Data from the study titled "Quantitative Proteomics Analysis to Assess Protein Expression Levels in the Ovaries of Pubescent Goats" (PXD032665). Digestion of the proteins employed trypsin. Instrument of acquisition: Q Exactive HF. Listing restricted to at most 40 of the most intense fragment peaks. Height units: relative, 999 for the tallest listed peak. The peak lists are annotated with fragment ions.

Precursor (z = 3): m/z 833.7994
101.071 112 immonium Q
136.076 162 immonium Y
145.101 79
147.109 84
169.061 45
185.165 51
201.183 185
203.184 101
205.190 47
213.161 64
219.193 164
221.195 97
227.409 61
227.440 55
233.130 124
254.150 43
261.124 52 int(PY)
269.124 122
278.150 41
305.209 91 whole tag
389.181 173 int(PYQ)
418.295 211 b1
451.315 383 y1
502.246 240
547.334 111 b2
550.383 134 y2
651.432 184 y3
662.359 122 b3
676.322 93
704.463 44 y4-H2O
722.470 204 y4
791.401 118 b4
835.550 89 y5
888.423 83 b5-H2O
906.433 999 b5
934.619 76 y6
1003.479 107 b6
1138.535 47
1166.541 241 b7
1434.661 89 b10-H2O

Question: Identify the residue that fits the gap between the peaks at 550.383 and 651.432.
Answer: Gap: 101.049 | Match: threonine (T) | Residue mass: 101.048

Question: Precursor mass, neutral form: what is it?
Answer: First m/z − 1.00728, then × 3: 2498.376 Da.

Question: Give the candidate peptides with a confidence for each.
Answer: (+304.21)-IEDEDPYQGTIVLATVK(+304.21) [0.99]